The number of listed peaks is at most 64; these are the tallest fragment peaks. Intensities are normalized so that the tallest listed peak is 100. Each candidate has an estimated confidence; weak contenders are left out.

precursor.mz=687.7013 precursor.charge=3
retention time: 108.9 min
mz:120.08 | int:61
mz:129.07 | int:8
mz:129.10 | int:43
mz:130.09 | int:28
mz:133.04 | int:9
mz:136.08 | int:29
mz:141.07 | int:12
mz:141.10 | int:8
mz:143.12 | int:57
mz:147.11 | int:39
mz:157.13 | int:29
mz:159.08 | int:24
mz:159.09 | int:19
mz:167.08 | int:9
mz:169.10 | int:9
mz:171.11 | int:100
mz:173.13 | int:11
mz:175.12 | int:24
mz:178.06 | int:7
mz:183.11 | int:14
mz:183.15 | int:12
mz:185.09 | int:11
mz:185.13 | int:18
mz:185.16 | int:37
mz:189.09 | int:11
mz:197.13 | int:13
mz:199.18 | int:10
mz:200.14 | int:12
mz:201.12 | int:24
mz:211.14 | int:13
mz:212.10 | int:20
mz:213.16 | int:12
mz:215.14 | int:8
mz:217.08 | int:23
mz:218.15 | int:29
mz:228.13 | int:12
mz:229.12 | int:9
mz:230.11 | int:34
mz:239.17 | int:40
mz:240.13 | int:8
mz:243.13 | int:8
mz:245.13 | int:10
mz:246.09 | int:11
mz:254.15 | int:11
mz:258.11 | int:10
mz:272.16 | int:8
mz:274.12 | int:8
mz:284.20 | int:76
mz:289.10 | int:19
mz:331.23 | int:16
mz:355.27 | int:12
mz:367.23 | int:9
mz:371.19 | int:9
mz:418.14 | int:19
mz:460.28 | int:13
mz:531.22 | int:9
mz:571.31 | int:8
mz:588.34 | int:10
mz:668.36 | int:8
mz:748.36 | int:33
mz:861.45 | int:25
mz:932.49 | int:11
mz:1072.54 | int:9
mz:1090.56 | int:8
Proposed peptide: VALVTGAMGGIGTAIC[Carbamidomethyl]QELAK as its M+1 isotope
Posterior probability: 50%
Not ruled out: VALVTGAMGGLGTAIC[Carbamidomethyl]QELAK as its M+1 isotope (prob. 50%)
The sequence fits with Ile and with Leu.
Precursor neutral mass: 2060.082 Da (M+1 peak)
Ions assigned (top candidate): y1+ at 147.11 | y2+ at 218.15 | y3+ at 331.23 | y4+ at 460.28 | y6+ at 748.36 | y7+ at 861.45 | y8+ at 932.49 | y10+ at 1090.56 | b2+ at 171.11 | b3+ at 284.20 | y1-H2O+ at 129.10 | y1-NH3+ at 130.09 | y2-H2O+ at 200.14 | y2-NH3+ at 201.12 | y5-NH3+ at 571.31 | y10-H2O+ at 1072.54 | a2+ at 143.12 | TGA-H2O internal at 212.10 | GGI internal at 228.13 | TGA internal at 230.11 | MGG internal at 246.09 | QEL internal at 371.19 | C[Carbamidomethyl]QE internal at 418.14 | IC[Carbamidomethyl]QE internal at 531.22 | C(cam) immonium at 133.04

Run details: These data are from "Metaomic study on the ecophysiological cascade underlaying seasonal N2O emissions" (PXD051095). Recorded for this sample: organism: wastewater treatment plant microbial community; extract: total protein, tryptic peptides. The enzyme used for digestion was trypsin. The mass spectrometer used was Q Exactive Plus, with HCD as the fragmentation method.